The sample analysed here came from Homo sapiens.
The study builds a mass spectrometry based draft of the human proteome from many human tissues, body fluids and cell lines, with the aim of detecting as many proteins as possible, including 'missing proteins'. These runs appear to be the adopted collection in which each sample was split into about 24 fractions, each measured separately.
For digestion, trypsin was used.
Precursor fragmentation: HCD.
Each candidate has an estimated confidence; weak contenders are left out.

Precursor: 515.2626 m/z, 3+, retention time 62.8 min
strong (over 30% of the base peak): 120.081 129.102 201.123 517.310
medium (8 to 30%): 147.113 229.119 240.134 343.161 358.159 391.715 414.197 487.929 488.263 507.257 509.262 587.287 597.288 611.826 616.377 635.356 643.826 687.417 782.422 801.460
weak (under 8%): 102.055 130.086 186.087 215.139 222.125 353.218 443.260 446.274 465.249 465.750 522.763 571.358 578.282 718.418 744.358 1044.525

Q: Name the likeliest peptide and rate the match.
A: EKLEDFFKNM(ox)VK (secure, 99%)

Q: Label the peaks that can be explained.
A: {"129.102": "y1-H2O", "120.081": "imm. F", "240.134": "b2-H2O", "509.262": "parent-H2O+++", "635.356": "y5", "643.826": "y10++", "147.113": "y1", "507.257": "y4", "587.287": "y9++", "611.826": "y10-CH4SO++", "391.715": "y6++", "358.159": "internal LED", "597.288": "b5-H2O", "782.422": "y6", "130.086": "y1-NH3", "571.358": "y5-CH4SO", "353.218": "b3-H2O", "102.055": "a1", "465.750": "y7++ 13C", "443.260": "y4-CH4SO", "522.763": "y8++", "1044.525": "y8", "465.249": "y7++", "744.358": "b6-H2O", "578.282": "y9-H2O++"}